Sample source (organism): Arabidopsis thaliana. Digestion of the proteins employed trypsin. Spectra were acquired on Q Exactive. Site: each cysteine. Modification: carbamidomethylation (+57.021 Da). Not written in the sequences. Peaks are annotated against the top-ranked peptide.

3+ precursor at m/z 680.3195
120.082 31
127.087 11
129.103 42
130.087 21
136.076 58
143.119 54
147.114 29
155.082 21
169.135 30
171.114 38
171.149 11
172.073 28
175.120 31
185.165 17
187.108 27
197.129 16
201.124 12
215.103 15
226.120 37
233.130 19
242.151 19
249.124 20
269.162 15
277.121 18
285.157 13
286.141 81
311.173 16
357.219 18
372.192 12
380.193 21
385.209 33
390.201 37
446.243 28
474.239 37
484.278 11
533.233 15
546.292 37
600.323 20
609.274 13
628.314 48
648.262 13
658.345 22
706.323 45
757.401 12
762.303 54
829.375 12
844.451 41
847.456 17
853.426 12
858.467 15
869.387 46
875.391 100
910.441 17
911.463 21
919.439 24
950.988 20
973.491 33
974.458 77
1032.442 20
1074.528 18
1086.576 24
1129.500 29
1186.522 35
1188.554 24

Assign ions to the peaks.
147.114  y1
390.201  y4
546.292  y6
706.323  y7
869.387  y8
1032.442  y9
1129.500  y10
1186.522  y11
197.129  b2
311.173  b4
474.239  b5
628.314  b7
853.426  b9
910.441  b10
129.103  y1-H2O
130.087  y1-NH3
372.192  y4-H2O
169.135  a2
446.243  a5
285.157  internal GVGA
380.193  internal PGPQ
136.076  Imm-Y

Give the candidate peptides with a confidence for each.
PVGGYPGPQGPYYCGVGADK (prob. 0.99)

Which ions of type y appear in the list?
y1, y4, y6, y7, y8, y9, y10 and y11.

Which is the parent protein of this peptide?
Glutamine synthetase cytosolic isozyme 1-3 (GLN1-3, Q9LVI8), residues 146 to 165.

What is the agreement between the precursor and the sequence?
Since the calculated m/z is 680.3158, the error works out to +5.5 ppm.